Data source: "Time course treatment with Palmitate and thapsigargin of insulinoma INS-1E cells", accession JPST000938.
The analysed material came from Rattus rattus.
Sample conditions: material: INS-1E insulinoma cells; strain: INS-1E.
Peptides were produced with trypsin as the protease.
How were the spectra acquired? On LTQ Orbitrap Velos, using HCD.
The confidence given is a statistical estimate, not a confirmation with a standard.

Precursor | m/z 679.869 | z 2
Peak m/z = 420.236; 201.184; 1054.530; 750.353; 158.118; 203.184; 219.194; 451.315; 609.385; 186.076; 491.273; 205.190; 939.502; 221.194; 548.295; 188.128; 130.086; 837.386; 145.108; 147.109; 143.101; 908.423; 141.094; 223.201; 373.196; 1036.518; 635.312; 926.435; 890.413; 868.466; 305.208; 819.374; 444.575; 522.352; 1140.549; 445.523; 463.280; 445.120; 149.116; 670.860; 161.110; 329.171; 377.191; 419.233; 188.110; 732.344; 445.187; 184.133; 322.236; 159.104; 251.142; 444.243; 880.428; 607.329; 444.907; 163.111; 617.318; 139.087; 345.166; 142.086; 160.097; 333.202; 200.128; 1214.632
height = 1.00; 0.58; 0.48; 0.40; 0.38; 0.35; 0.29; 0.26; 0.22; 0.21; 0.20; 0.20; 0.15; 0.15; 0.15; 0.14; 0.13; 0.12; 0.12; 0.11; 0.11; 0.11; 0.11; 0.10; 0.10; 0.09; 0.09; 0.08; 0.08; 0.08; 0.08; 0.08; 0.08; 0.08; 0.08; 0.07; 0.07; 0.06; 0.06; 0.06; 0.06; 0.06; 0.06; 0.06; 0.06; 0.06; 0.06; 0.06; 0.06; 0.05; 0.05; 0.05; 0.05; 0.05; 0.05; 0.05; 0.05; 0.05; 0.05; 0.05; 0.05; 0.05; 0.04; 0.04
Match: (+304.21)-DAGSDSAK(+304.21), probability 0.99
Calculated monoisotopic mass: 1357.7299 Da
Intensity explained: 39%
Backbone bonds with an ion: 6 of 7
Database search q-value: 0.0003
Protein: Protein disulfide-isomerase (P4hb, P04785)
Position in protein: 165-172
Order not fixed by the main ion series: S4-D5
What each peak is:
305.208: whole tag
420.236: b1
451.315: y1
463.280: a2
491.273: b2
522.352: y2
548.295: b3
609.385: y3
617.318: b4-H2O
670.860: parent-H2O²⁺
732.344: b5-H2O
750.353: b5
819.374: b6-H2O
837.386: b6
868.466: y6
880.428: a7
890.413: b7-H2O
908.423: b7
939.502: y7